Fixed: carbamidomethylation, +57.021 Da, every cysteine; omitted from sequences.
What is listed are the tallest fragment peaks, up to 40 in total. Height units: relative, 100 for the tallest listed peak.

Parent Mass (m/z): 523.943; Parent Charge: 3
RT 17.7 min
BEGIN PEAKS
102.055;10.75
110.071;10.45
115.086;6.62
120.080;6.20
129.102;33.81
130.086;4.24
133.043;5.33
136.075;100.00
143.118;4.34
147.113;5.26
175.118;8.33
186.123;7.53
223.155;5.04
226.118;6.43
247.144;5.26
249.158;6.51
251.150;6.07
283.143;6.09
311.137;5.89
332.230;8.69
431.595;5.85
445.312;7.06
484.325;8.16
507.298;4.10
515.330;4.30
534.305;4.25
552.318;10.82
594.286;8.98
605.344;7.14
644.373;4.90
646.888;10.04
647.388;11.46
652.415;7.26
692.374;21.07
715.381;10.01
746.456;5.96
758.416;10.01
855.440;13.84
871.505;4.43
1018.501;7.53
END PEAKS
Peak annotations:
147.113 → y1 +K
332.230 → y3 +GK
445.312 → y4 +L
605.344 → y5 +C
692.374 → y6 +S
855.440 → y7 +Y
1018.501 → y8 +Y
552.318 → b4
715.381 → b5 +Y
129.102 → y1-H2O
130.086 → y1-NH3
534.305 → b4-H2O
186.123 → internal GK
283.143 → internal FY-CO
311.137 → internal FY
120.080 → imm. F
133.043 → imm. C(cam)
136.075 → imm. Y
Proposed sequence: KFYIYYSCLGKK
P(correct): 99%
Mods: only the fixed ones | Formula: C76H112N16O18S | Theoretical neutral mass: 1568.8061 Da | Share of listed intensity explained: 63%

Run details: enzyme=trypsin. The data come from Orbitrap Exploris 480.